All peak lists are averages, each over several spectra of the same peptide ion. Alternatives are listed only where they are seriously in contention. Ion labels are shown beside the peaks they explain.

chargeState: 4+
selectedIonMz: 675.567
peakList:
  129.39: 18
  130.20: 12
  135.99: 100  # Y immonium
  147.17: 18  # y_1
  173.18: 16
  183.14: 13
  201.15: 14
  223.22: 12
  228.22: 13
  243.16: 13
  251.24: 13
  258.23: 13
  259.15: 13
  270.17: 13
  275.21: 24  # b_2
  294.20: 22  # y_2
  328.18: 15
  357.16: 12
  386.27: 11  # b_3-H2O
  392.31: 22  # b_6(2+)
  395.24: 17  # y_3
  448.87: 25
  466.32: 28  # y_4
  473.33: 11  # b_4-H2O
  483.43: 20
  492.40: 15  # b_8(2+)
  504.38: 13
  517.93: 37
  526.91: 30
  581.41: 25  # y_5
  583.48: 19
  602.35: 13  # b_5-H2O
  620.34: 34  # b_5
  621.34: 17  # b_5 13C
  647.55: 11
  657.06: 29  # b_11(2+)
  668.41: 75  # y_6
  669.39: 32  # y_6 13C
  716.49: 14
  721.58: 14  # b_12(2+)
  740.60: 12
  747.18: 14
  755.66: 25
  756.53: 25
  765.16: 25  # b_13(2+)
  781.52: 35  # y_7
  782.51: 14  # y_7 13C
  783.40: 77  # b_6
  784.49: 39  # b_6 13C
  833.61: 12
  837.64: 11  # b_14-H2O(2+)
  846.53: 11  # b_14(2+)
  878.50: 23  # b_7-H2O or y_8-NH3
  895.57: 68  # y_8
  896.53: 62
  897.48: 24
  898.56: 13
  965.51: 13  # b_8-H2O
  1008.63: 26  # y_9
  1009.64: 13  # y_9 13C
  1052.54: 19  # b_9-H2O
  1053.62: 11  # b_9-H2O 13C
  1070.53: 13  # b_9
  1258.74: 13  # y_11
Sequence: HHESEYLSSLEESYLNLSDATFK
Probability correct: 99%
Modified residues: none
Chemical formula: C119H175N29O43
Monoisotopic mass: 2698.2399 Da
Share of listed intensity explained: 63%

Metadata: The sample is from Zea mays. The spectra were recorded with HCD fragmentation. Fragment tolerance: 0.5 m/z.